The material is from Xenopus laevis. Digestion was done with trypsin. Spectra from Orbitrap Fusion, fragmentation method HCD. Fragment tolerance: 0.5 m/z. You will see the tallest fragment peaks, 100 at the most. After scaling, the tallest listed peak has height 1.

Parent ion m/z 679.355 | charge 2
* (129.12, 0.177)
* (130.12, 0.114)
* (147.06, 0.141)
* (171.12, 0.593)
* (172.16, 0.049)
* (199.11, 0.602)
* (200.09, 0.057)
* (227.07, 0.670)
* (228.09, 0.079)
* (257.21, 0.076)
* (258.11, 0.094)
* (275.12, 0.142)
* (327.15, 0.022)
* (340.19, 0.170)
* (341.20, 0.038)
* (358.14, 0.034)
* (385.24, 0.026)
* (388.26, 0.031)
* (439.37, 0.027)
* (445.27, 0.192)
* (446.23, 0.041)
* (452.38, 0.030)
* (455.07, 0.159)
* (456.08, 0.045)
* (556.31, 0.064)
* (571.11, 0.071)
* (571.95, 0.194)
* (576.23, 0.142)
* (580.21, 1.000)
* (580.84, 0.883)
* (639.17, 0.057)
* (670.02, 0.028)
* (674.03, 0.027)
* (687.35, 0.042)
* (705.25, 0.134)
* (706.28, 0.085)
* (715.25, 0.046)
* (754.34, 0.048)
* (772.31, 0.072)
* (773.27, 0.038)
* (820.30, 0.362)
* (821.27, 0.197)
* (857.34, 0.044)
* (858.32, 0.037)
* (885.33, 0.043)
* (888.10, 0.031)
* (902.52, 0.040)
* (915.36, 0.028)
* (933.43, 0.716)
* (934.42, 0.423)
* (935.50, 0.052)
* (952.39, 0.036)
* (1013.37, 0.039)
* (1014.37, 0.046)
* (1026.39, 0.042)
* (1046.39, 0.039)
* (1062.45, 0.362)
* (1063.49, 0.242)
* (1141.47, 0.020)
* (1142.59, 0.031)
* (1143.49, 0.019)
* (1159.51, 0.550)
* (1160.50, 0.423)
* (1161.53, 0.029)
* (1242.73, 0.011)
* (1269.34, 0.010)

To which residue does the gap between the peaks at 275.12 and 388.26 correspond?
The observed gap, 113.14, agrees with the residue mass of leucine or isoleucine (L/I), 113.08.

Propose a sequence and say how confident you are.
VVPELDEMGLQK
Conf.: almost certain, 99%

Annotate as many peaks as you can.
147.06 y1 | 275.12 y2 | 388.26 y3 | 445.27 y4 | 576.23 y5 | 705.25 y6 | 820.30 y7 | 933.43 y8 | 1062.45 y9 | 1159.51 y10 | 580.21 y10^2 | 199.11 b2 | 129.12 y1-H2O | 258.11 y2-NH3 | 687.35 y6-H2O | 915.36 y8-H2O | 1141.47 y10-H2O | 1142.59 y10-NH3 | 952.39 b9-H2O | 171.12 a2 | 754.34 a7 | 446.23 y4 M+1 | 821.27 y7 M+1 | 934.42 y8 M+1 | 1063.49 y9 M+1 | 1143.49 y10-NH3 M+1 | 1160.50 y10 M+1

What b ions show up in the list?
b2.

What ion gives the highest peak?
m/z 580.21 is assigned as y10^2, that is, the last 10 residues (PELDEMGLQK), charge 2+.